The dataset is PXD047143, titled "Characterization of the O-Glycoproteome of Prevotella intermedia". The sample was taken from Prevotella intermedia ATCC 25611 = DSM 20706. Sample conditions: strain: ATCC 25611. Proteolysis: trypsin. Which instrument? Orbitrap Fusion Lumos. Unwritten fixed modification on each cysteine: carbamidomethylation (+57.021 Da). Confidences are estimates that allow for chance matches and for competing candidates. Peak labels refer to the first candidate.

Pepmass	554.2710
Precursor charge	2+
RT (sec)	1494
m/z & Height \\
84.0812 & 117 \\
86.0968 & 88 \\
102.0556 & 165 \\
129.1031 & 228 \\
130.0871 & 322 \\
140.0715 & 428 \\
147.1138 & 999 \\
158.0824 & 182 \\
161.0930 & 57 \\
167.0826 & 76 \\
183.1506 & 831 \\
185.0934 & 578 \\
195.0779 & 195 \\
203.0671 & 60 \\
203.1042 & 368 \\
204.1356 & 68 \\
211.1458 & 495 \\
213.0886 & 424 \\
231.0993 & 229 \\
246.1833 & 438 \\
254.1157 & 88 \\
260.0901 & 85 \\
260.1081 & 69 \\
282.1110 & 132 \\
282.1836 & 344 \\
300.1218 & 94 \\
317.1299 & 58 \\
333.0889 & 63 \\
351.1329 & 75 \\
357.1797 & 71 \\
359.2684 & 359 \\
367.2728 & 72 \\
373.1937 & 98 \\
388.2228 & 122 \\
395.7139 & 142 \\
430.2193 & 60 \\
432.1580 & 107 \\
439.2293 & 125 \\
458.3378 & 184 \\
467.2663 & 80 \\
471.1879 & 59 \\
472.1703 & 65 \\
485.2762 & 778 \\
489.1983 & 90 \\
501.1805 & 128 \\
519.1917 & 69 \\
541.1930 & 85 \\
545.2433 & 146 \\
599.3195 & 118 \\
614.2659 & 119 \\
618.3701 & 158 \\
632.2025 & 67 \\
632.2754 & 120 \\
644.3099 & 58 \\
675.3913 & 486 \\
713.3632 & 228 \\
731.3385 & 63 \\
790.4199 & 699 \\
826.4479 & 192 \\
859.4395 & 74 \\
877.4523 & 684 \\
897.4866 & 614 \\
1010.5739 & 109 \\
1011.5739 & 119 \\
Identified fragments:
- 147.1138: y_1+
- 246.1833: y_2+
- 359.2684: y_3+
- 458.3378: y_4+
- 618.3701: y_5+
- 675.3913: y_6+
- 790.4199: y_7+
- 395.7139: y_7++
- 877.4523: y_8+
- 439.2293: y_8++
- 231.0993: b_2+
- 129.1031: y_1-H2O+
- 130.0871: y_1-NH3+
- 859.4395: y_8-H2O+
- 213.0886: b_2-H2O+
- 300.1218: b_3-H2O+
- 472.1703: b_5-H2O+
- 632.2025: b_6-H2O+
- 102.0556: a_1+
- 203.1042: a_2+
- 203.0671: internal SN[Deamidated]
- 260.0901: internal SN[Deamidated]G
- 260.1081: internal CV
- 317.1299: internal GCV
- 333.0889: internal N[Deamidated]GC
- 373.1937: internal CVL
- 432.1580: internal N[Deamidated]GCV
- 84.0812: immonium K-NH3
- 86.0968: immonium L/I
Proposed sequence: ETSN[Deamidated]GCVLVK
Certainty: almost certain
Theoretical neutral mass: 1106.5278 Da
Matched intensity: 50%
Backbone bonds with an ion: 8 of 9
Species: Prevotella intermedia
Neutral mass: 1106.527 Da